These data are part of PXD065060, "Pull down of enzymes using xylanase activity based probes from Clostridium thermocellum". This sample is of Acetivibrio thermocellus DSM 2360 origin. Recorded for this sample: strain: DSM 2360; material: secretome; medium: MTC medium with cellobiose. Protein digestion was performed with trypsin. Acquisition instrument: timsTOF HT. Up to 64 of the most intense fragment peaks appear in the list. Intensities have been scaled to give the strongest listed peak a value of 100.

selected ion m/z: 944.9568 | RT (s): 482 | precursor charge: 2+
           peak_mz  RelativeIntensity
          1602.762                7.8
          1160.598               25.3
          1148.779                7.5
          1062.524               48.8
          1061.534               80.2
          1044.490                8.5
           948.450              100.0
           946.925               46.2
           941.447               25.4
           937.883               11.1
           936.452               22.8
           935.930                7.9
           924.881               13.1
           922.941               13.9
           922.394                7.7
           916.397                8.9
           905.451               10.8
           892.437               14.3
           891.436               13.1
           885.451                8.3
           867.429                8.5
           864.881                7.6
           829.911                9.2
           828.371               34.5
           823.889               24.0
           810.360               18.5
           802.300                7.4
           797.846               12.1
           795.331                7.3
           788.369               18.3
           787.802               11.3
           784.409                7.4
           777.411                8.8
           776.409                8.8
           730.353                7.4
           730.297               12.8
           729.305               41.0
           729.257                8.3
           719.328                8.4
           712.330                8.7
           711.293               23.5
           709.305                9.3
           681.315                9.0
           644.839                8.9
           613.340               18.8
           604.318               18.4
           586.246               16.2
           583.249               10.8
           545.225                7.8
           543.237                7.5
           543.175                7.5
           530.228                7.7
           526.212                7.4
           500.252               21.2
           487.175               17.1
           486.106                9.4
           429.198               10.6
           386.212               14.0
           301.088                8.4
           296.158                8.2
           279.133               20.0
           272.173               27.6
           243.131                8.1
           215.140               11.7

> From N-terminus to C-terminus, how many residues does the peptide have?
It has 17 residues.

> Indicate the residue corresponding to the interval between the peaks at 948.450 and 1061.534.
The spacing comes out at 113.084. That corresponds to leucine or isoleucine (L/I), residue mass 113.084.

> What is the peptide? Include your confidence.
EIADDGQVLGDYLNNPR (0.99)

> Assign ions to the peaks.
215.140 is a2, 243.131 is b2, 272.173 is y2, 296.158 is b3-H2O, 386.212 is y3, 429.198 is b4, 500.252 is y4, 526.212 is b5-H2O, 613.340 is y5, 644.839 is y11^2, 711.293 is b7-H2O, 729.305 is b7, 776.409 is y6, 777.411 is y6 M+1, 788.369 is y14^2, 810.360 is b8-H2O, 823.889 is y15^2, 828.371 is b8, 891.436 is y7, 892.437 is y7 M+1, 936.452 is precursor-NH3^2, 941.447 is b9, 948.450 is y8, 1061.534 is y9, 1160.598 is y10